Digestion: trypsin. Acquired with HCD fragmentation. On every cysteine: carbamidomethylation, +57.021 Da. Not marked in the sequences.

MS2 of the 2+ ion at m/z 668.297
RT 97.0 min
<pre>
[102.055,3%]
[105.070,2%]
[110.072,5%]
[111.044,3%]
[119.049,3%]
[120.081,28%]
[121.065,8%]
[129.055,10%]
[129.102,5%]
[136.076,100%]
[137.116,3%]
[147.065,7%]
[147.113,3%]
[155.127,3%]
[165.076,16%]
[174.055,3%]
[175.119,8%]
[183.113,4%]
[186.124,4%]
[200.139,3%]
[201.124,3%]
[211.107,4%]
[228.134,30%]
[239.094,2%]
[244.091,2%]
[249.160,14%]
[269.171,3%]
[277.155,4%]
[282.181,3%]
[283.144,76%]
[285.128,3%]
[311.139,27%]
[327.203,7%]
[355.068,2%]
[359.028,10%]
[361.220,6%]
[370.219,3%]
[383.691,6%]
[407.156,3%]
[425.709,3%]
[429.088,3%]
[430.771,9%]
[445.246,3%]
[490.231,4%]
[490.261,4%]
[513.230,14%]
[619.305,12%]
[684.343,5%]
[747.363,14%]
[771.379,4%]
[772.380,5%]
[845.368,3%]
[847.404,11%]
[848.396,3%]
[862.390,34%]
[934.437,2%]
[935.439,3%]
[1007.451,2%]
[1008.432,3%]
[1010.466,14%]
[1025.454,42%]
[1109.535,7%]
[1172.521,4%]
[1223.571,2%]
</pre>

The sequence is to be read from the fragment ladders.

Neutral mass 1334.579 Da (precursor m/z 668.297, 2+).

From the C-terminus, the y series, with water plus one proton (19.018) as its origin:
y1 175.119: +156.101 = R
y3 361.220: +186.101 = a gap that fits S + V (order open)
y4 490.261: +129.041 = E
y5 619.305: +129.044 = E
y6 747.363: +128.058 = Q
y7 862.390: +115.027 = tentatively D
y8 1025.454: +163.064 = Y
y9 1172.521: +147.067 = F
The gap from the last y ion to the whole peptide (MH+) is 163.07, which corresponds to Y

The steps fix YFY(115.027 Da)QEE(186.101 Da)R, where a mass stands for residues that they leave open.

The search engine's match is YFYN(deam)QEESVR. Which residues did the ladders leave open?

- N(deam): calculated 115.027, observed 115.027
- SV: calculated 186.100, observed 186.101
Peptide mass: 1334.578 Da (calculated).

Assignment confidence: 0.98
Fragment assignments: 102.055: immonium E, 120.081: immonium F, 136.076: immonium Y, 175.119: y1, 244.091: N(deam)Q internal, 283.144: a2, 311.139: b2, 361.220: y3, 407.156: YN(deam)Q internal, 490.261: y4, 513.230: y8^2+, 619.305: y5, 747.363: y6, 845.368: y7-NH3, 862.390: y7, 1007.451: y8-H2O, 1008.432: y8-NH3, 1025.454: y8, 1172.521: y9